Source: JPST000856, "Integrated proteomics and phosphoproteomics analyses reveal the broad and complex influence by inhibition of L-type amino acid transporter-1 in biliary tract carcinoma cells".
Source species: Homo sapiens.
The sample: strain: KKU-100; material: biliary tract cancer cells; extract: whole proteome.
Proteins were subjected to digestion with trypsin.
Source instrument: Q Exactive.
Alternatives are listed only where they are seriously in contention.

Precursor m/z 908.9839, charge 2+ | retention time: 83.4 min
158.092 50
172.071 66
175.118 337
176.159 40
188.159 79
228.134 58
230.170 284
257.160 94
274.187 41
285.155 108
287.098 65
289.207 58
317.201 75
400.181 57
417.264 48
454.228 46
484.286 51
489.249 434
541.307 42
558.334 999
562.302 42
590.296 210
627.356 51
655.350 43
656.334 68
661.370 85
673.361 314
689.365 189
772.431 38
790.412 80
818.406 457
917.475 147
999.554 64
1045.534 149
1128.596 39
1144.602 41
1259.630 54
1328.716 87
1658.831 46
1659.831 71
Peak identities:
158.092	y1-NH3
172.071	int(GN)
175.118	y1
228.134	int(VQ)
230.170	intact tag
257.160	y2-NH3
274.187	y2
285.155	int(GNL)
287.098	int(N[+0.9840]GN)
289.207	a1
317.201	b1
400.181	int(QVN[+0.9840]G)
484.286	y4-NH3
489.249	b3
541.307	y5-NH3
558.334	y5
562.302	a4
590.296	b4
656.334	y6-NH3
661.370	a5
673.361	y6
689.365	b5
772.431	y7
790.412	a6
818.406	b6
917.475	b7
999.554	y9
1045.534	b8
1128.596	y10
1144.602	b9
1259.630	b10
1328.716	y12
Call: [+229.1629]-SGDTVEVQVN[+0.9840]GNLVR
Confidence: 99%
Modified residues: a TMT 6/10/11-plex tag on the N-terminus and deamidation on N10
Calculated mass: 1815.9529 Da
Precursor mass error: +0.2 ppm
Backbone bonds with an ion: 11 of 14
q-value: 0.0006
Protein: Proton-coupled zinc antiporter SLC30A1 (SLC30A1, Q9Y6M5)
Residues: 214-228
Precursor neutral mass: 1815.953 Da
Order taken from the database: G2-D3, G11-L13